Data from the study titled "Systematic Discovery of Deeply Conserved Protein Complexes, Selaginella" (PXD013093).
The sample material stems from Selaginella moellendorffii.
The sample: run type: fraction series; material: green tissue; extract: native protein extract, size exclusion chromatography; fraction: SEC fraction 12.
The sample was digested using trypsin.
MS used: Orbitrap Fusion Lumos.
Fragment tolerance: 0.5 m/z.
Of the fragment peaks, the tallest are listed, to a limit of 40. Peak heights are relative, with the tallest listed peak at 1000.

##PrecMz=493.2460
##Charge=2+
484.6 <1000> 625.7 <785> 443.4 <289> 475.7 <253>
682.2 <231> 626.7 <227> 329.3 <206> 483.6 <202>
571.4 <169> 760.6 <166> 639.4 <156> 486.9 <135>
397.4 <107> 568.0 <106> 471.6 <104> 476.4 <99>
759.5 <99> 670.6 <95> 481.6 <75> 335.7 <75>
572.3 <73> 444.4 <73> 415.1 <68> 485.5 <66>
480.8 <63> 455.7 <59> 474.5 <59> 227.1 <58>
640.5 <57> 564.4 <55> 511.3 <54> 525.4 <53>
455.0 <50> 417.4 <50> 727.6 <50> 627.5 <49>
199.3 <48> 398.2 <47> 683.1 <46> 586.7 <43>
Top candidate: EWVQNPGR (confidence 98%)
Modified residues: none
Chemical formula: C43H64N14O13
Theoretical neutral mass: 984.4777 Da
Precursor mass error: -0.3 ppm
Intensity explained: 39%
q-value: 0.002
Measured neutral mass: 984.477 Da
Stretches of unproven order: E1-W2, P6-R8
Explained peaks: y3 329.3; y4 443.4; y5 571.4; y6 670.6; b3-H2O 397.4; b4-H2O 525.4; b5-H2O 639.4; parent-H2O++ 484.6; y4 M+1 444.4; y5 M+1 572.3